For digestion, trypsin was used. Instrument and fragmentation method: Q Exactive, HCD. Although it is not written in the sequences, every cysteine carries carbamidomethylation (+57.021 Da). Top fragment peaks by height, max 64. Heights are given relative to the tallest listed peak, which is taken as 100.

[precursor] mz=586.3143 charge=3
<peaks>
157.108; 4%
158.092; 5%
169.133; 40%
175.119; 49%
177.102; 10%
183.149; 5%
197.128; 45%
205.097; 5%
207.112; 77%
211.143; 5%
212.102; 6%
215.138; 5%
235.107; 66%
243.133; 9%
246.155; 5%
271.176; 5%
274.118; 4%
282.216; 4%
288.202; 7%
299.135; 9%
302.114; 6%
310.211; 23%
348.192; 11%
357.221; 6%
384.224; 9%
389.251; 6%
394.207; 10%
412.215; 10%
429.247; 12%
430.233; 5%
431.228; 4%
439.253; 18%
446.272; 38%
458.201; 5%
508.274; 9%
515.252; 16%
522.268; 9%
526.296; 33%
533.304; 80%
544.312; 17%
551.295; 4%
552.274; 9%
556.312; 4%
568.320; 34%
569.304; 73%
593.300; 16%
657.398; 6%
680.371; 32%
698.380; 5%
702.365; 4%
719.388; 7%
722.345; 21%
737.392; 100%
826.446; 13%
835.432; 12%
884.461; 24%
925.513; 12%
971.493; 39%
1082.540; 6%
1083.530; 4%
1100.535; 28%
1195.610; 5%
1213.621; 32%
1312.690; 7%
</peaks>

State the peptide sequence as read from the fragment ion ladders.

The neutral mass calculated from the precursor m/z 586.3143 and charge 3+ is 1755.921 Da.

y ladder, read from the C-terminal end, beginning with water plus a proton (19.018):
y1 175.119: +156.101 = R
y2 288.202: +113.083 = L/I
y3 389.251: +101.049 = T
y4 446.272: +57.021 = G
y5 533.304: +87.032 = S
y6 680.371: +147.067 = F
y7 737.392: +57.021 = G
y8 884.461: +147.069 = F
y9 971.493: +87.032 = S
y10 1100.535: +129.042 = E
y11 1213.621: +113.086 = L/I
y12 1312.690: +99.069 = V
Intact peptide (MH+) less the final y ion: 444.24 = a gap of unknown composition

b series | from N-terminus | start H+ (1.007):
b2 235.107: +234.100 = a gap, perhaps A + Y, or F + S, or H + P
b3 348.192: +113.085 = L/I
b5 544.312: +196.120 = a gap, perhaps P + V
b6 657.398: +113.086 = L/I

b 348.192 plus y 1312.690 differs from the neutral mass plus two protons by 97.05 = P

These steps get as far as <gap 234.100>LPVLESFGFSGTLR, leaving the gaps open. Leu and Ile weigh the same, so both are written L.

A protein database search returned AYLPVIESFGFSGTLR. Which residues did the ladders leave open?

234.100 Da is AY, whose residues add up to 234.100.
Peptide mass: 1755.920 Da (calculated).

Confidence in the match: near certain
Identified fragments:
ion	m/z
y7	737.39
y5	533.30
a2	207.11
b2	235.11
y1	175.12
int(PV)	197.13
int(PV-28)	169.13
y9	971.49
y4	446.27
y6	680.37
y11	1213.62
y10	1100.54
y8	884.46
int(LPV)	310.21
int(PVIE)	439.25
b5	544.31
y4-17	429.25
b3	348.19
int(FG-28)	177.10
int(IE)	243.13
y2	288.20
y12	1312.69
y7-18	719.39
y3	389.25
b6	657.40
int(TL)	215.14
y2-17	271.18
int(LP)	211.14
y11-18	1195.61
int(LP-28)	183.15
y1-17	158.09
int(FG)	205.10
y1-18	157.11